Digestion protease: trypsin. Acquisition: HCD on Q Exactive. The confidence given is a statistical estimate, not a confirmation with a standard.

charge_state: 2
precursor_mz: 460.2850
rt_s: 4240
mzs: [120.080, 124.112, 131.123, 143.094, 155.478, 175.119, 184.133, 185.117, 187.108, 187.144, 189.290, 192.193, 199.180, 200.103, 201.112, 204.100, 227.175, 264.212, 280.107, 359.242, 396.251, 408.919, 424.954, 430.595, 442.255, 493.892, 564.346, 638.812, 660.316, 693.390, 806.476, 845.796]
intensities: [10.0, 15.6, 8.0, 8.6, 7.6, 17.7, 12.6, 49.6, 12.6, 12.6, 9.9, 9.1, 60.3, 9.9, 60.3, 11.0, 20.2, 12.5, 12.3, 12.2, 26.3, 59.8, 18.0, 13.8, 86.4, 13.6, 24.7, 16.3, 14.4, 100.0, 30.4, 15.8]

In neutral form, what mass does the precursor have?
Multiplying (m/z − 1.00728) by 2 gives a neutral mass of 918.555 Da.

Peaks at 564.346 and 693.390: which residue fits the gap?
With a residue mass of 129.043, glutamate (E) matches the gap of 129.044.

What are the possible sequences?
LLEYLLR
How sure: 0.95

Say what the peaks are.
- 175.119: y1
- 199.180: a2
- 227.175: b2
- 564.346: y4
- 693.390: y5
- 806.476: y6

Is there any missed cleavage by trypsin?
None.

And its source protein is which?
DNA-binding response regulator (THSYN_08130, A0A2K8UGG8), residues 158 to 164.

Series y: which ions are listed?
y1, y4, y5 and y6.